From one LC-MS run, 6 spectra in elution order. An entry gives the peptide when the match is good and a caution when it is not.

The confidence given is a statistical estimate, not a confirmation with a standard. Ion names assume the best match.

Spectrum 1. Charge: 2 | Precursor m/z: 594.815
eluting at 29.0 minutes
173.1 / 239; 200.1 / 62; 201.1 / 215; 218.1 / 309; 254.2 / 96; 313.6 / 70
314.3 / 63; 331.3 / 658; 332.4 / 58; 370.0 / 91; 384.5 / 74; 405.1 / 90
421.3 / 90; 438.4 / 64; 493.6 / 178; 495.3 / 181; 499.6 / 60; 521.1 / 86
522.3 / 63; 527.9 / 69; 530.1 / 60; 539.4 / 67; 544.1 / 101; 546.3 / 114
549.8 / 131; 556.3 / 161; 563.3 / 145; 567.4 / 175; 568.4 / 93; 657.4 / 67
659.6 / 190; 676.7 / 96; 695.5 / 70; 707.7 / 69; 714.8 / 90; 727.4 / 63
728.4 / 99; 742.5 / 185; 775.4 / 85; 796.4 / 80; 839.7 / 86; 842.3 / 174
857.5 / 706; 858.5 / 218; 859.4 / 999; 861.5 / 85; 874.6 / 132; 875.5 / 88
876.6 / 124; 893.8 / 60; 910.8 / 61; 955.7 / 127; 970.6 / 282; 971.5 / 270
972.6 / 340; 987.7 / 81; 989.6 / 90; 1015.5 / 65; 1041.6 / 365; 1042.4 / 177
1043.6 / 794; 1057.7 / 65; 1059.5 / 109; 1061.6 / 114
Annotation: none
ID: unassigned

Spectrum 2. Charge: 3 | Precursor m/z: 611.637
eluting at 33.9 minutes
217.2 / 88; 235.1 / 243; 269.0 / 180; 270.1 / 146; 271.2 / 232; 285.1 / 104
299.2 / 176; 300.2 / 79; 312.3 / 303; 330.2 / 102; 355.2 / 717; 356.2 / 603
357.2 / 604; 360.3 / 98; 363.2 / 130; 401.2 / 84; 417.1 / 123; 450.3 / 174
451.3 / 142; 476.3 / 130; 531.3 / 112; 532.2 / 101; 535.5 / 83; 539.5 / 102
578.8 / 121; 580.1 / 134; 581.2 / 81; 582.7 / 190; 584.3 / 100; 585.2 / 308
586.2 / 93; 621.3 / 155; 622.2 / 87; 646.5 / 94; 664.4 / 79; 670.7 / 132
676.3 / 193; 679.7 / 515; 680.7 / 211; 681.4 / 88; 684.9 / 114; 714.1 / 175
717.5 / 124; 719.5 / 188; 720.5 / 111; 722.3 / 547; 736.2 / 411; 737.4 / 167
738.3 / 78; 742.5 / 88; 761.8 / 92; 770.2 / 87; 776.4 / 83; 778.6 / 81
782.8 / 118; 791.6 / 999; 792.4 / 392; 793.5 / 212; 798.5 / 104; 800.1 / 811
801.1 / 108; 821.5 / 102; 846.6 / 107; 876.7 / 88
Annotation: 621.3 y(5), 821.5 y(7) +TV, 679.7 y(12) 2+, 736.2 y(13) 2+ +L, 800.1 y(14) 2+ +Q, 235.1 b(2) +SM[Oxidation], 363.2 b(3) +Q, 476.3 b(4) +L, 217.2 b(2)-H2O
ID: SM[Oxidation]QLGLHTQTVSC[Carbamidomethyl]LNK
Estimated confidence: 0.25
Could also be: none of these, probability 0.75

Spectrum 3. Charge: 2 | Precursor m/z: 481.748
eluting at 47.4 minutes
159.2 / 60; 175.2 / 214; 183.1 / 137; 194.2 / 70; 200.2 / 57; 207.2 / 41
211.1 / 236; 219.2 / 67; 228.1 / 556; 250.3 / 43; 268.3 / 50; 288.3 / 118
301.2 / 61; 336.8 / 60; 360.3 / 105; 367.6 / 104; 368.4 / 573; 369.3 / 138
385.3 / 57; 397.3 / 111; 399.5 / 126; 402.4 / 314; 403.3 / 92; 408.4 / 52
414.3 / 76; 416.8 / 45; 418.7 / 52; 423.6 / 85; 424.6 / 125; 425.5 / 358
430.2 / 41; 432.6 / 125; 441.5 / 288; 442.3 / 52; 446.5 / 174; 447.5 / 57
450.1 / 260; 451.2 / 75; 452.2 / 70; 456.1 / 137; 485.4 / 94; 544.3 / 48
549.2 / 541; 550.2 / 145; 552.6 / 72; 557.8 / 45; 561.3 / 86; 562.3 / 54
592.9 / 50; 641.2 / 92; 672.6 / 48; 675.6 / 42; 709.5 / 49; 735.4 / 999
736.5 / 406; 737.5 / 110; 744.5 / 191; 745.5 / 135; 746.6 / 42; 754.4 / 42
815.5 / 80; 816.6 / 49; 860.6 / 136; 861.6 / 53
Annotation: 175.2 y(1) +R, 288.3 y(2) +L, 402.4 y(3) +N, 549.2 y(4) +M[Oxidation], 735.4 y(5) +W, 368.4 y(5) 2+, 425.5 y(6) 2+ +N, 228.1 b(2) +LN, 414.3 b(3) +W, 561.3 b(4) +M[Oxidation], 385.3 y(3)-NH3, 211.1 b(2)-NH3, 397.3 b(3)-NH3, 544.3 b(4)-NH3, 200.2 a(2), 159.2 W immonium, 403.3 y(3) isotope, 550.2 y(4) isotope, 736.5 y(5) isotope
ID: LNWM[Oxidation]NLR
Estimated confidence: 0.90
Intensity explained: 56%
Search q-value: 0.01
From protein: Retinal rod rhodopsin-sensitive cGMP 3',5'-cyclic phosphodiesterase subunit delta (PDE6D, A0A480V9G7)
Residues: 17-23

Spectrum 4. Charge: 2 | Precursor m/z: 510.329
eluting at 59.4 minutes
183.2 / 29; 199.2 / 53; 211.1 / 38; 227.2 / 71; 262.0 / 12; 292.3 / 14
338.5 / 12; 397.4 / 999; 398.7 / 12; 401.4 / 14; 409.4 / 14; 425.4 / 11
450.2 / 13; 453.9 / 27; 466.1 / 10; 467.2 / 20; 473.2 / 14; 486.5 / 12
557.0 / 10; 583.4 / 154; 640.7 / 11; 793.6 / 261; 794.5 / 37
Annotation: 583.4 y(5), 793.6 y(7) +PL, 397.4 y(7) 2+, 453.9 y(8) 2+ +L, 227.2 b(2) +LL, 199.2 a(2), 794.5 y(7) isotope
ID: LLPLPPLEK
Estimated confidence: 0.85
Could also be: none of these, probability 0.15
Intensity explained: 87%
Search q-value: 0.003

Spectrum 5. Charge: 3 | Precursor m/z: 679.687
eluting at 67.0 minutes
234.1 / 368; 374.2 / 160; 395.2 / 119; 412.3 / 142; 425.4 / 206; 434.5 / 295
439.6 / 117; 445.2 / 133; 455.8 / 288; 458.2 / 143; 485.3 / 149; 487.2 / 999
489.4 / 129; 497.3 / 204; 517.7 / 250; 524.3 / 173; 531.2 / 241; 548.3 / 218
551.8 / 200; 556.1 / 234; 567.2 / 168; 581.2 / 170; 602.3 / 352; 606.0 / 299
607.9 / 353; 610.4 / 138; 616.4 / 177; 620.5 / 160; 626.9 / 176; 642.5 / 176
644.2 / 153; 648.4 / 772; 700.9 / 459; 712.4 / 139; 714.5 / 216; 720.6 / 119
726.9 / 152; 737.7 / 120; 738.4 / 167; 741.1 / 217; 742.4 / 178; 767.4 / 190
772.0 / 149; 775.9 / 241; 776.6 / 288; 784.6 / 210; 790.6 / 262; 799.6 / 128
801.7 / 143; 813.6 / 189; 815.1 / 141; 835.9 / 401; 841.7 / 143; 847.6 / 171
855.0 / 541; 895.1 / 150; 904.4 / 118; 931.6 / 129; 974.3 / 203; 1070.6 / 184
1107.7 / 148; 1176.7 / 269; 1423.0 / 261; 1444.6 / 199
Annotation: none
ID: unidentified

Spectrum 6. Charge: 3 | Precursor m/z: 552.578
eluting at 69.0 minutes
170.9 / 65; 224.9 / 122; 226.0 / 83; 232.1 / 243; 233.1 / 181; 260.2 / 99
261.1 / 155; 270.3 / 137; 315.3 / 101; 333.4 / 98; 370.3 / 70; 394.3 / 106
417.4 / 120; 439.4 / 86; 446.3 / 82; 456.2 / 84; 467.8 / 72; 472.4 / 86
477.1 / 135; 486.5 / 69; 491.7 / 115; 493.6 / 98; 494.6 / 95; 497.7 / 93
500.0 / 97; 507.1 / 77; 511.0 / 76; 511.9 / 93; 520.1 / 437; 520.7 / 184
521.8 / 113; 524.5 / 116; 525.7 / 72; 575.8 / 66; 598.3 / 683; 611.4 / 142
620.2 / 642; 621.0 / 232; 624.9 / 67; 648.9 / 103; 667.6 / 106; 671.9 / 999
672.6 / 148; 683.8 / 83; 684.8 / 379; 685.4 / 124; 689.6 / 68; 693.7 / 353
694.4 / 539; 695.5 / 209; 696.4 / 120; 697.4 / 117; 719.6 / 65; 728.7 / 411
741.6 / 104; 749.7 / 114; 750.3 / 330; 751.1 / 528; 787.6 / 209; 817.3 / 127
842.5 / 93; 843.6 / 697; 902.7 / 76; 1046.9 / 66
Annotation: none
ID: no peptide assigned

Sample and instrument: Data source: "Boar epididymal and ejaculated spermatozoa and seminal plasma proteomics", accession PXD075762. The origin of the sample is Sus scrofa domesticus. The proteins were cleaved with trypsin. Tandem mass spectra were obtained on LTQ Orbitrap Velos by means of CID fragmentation. Expect fragment mass errors of up to 0.5 m/z.